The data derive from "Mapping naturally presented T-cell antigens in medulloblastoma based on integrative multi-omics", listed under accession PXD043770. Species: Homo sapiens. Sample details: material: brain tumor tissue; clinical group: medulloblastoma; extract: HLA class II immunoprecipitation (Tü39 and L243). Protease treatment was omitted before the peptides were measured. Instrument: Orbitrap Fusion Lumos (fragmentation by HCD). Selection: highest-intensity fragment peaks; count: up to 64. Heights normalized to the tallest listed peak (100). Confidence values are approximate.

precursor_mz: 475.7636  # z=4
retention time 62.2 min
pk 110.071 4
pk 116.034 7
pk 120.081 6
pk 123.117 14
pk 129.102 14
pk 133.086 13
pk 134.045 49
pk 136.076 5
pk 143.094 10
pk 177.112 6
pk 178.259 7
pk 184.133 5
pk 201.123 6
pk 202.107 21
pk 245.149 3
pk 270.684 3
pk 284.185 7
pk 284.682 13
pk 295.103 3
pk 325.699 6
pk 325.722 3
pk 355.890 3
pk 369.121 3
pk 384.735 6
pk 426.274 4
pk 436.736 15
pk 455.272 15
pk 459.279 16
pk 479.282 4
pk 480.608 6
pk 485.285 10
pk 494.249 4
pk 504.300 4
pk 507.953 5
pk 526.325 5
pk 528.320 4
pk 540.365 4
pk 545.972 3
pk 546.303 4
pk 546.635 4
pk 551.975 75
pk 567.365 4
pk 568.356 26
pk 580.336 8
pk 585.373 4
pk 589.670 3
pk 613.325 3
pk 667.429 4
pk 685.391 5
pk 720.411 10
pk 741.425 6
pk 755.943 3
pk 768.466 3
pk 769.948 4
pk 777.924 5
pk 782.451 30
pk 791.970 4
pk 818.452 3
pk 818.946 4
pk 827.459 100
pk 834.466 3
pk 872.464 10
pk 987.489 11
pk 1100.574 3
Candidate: VRAQLVDMKRLEVDID
Conf.: secure, 99%
Formula: C81H142N24O26S; Monoisotopic mass: 1899.0248 Da; Precursor mass error: +0.3 ppm; Explained intensity: 56%; Bonds covered: 8 of 15; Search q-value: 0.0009; Protein: Fibrinogen alpha chain (FGA, P02671); Residues: 159-174; Precursor neutral mass: 1899.025 Da; Order not fixed by the main ion series: V1-Q4, M8-E12
Peak assignments: 827.46 b14++, 551.98 b14+++, 134.05 y1, 782.45 b7, 568.36 b5, 455.27 b4, 284.68 b5++, 720.41 b12++, 116.03 y1-H2O, 325.70 b6-NH3++, 120.08 b2-NH3++, 480.61 b12+++, 769.95 b13++, 540.37 a5, 667.43 b6, 818.95 b14-NH3++, 818.45 b14-H2O++, 1100.57 y9-H2O, 589.67 b15+++